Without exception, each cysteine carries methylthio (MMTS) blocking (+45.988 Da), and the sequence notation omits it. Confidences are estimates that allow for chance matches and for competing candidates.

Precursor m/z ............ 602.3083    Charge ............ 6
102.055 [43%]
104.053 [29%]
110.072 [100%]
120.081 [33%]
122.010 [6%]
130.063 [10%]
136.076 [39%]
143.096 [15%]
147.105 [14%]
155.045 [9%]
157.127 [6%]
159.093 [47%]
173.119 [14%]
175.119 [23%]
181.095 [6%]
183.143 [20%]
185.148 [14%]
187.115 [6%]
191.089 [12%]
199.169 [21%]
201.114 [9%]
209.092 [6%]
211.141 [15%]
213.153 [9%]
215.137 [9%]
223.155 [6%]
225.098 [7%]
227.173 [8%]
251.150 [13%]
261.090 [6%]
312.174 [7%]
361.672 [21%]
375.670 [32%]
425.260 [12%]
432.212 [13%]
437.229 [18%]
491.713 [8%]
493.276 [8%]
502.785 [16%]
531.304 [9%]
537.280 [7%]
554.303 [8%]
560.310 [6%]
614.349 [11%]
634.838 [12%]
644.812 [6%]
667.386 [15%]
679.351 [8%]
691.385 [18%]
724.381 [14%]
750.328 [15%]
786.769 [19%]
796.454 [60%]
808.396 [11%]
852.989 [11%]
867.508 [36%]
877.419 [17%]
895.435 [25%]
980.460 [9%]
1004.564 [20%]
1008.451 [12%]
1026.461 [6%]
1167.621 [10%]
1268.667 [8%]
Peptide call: WLHLEESMEPGGAWGSHLPLLTYHSLLELHR
ID confidence: almost certain
Modified residues: none
Formula: C166H246N44O45S
Mass error: +0.7 ppm
Share of listed intensity explained: 66%
Bonds covered: 17 of 30
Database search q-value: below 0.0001
Measured neutral mass: 3607.806 Da
Order taken from the database: W1-H3, L4-E5, E9-H17, P19-L20, S25-L26
Peak identities: 175.12 = y1 +R, 312.17 = y2 +H, 425.26 = y3 +L, 554.30 = y4 +E, 667.39 = y5 +L, 867.51 = y7 +SL, 1004.56 = y8 +H, 502.79 = y8 2+, 1167.62 = y9 +Y, 1268.67 = y10 +T, 634.84 = y10 2+, 691.39 = y11 2+ +L, 796.45 = y13 2+ +PL, 531.30 = y13 3+, 852.99 = y14 2+ +L, 437.23 = b3 +WLH, 679.35 = b5 +LE, 808.40 = b6 +E, 895.44 = b7 +S, 1026.46 = b8 +M, 537.28 = y4-NH3, 877.42 = b7-H2O, 1008.45 = b8-H2O, 211.14 = internal-LP, 215.14 = internal-LT, 223.16 = internal-LH-CO, 225.10 = internal-SH, 227.17 = internal-LL, 251.15 = internal-LH, 261.09 = internal-ME, 493.28 = internal-LHLE, 102.06 = imm(E), 104.05 = imm(M), 110.07 = imm(H), 136.08 = imm(Y), 159.09 = imm(W)

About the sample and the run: In terms of species, the sample is from Gallus gallus. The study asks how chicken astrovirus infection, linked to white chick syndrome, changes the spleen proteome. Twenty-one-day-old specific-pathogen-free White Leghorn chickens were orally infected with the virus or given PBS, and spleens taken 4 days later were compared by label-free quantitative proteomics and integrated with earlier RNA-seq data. The protein sample was treated with trypsin for digestion. Acquisition instrument: Q Exactive.